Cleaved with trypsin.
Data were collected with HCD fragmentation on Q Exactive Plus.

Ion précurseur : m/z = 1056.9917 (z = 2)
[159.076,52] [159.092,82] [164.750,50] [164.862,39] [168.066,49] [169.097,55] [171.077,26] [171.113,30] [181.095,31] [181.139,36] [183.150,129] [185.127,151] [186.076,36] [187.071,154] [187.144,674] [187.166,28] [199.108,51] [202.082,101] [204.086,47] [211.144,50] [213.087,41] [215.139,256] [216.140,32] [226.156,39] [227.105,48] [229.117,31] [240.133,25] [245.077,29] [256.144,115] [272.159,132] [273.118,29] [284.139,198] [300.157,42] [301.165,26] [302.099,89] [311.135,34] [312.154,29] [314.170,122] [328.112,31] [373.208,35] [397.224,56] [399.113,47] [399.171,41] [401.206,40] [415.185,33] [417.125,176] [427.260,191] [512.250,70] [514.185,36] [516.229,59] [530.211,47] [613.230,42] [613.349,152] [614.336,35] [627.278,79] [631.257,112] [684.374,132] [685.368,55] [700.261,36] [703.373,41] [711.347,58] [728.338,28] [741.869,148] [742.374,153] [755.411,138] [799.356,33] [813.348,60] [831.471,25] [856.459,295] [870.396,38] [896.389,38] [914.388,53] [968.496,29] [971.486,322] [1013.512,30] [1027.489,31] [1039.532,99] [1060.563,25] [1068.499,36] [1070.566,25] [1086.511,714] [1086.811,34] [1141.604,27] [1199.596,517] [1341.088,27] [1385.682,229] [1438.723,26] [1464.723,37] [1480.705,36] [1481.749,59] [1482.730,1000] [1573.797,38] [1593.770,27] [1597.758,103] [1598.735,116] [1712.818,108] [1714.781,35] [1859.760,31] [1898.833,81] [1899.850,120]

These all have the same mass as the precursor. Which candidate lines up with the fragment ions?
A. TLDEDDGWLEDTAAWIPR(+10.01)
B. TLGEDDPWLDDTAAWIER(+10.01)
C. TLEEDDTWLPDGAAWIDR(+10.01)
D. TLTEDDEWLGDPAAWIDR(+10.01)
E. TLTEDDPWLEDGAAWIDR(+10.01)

Choice B, TLGEDDPWLDDTAAWIER(+10.01). Matched ions (b and y): 3 for A, 21 for B, 4 for C, 5 for D and 5 for E.

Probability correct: 99%
Marked peaks: 159.08 [internal GE-28] | 159.09 [imm. W] | 171.11 [internal LG] | 185.13 [y1] | 187.07 [internal GE] | 187.14 [a2] | 213.09 [internal DP] | 215.14 [b2] | 229.12 [internal LD] | 245.08 [internal ED] | 256.14 [internal PW-28] | 272.16 [b3] | 284.14 [internal PW] | 300.16 [internal LGE] | 302.10 [internal GED] | 314.17 [y2] | 328.11 [internal DDP] | 373.21 [a4] | 397.22 [internal PWL] | 399.17 [internal DPW] | 401.21 [b4] | 415.19 [internal LGED] | 417.13 [internal GEDD] | 427.26 [y3] | 512.25 [internal DPWL] | 516.23 [b5] | 627.28 [internal PWLDD] | 631.26 [b6] | 684.37 [y5] | 741.87 [y12^2] | 742.37 [y12^2 13C] | 755.41 [y6] | 856.46 [y7] | 896.39 [b8-18] | 914.39 [b8] | 971.49 [y8] | 1027.49 [b9] | 1068.50 [y9-18] | 1086.51 [y9] | 1199.60 [y10] | 1385.68 [y11] | 1464.72 [y12-18] | 1482.73 [y12] | 1597.76 [y13] | 1898.83 [y16] | 1899.85 [y16 13C]